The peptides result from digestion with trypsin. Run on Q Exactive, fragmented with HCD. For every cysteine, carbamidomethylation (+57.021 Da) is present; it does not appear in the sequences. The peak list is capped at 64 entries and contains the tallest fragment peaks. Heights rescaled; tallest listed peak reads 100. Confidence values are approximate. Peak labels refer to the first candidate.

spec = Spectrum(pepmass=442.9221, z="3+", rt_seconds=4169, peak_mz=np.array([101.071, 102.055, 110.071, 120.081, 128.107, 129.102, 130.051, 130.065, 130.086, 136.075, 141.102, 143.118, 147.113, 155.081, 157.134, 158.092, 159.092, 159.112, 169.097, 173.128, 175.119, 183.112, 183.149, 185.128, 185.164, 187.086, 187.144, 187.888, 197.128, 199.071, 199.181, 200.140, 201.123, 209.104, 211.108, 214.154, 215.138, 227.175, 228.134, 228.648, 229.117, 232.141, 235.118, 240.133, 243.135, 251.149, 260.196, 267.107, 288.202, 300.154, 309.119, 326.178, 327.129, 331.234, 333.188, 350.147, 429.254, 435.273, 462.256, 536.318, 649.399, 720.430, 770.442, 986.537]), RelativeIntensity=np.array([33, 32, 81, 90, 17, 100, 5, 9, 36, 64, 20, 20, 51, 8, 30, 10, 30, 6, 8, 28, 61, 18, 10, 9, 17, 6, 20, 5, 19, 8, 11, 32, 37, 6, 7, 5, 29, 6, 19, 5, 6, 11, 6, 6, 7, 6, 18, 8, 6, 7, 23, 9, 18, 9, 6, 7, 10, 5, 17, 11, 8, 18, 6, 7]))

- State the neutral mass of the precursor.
  The m/z less the proton mass (1.00728), all multiplied by 3, is 1325.744 Da.

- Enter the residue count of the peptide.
  It has 11 residues.

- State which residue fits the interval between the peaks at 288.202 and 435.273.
  The spacing comes out at 147.071. That corresponds to phenylalanine (F), residue mass 147.068.

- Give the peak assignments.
  - imm F, 120.081
- imm H, 110.071
- y1, 175.119
- imm E, 102.055
- a2, 200.140
- b2, 228.134
- y6, 720.430
- y4, 536.318
- y1-NH3, 158.092
- y7(2+), 429.254
- y5, 649.399
- y8, 986.537
- b2-NH3, 211.108
- y2, 288.202
- y3, 435.273

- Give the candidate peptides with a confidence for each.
    INIEHALTFLR (99%)

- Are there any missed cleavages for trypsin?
  None.

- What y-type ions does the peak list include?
  y1, y2, y3, y4, y5, y6, y7 and y8.

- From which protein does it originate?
  Nesprin-2 (SYNE2, Q8WXH0), residues 92 to 102.

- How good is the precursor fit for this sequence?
  The expected m/z is 442.9225, making the error -0.8 ppm.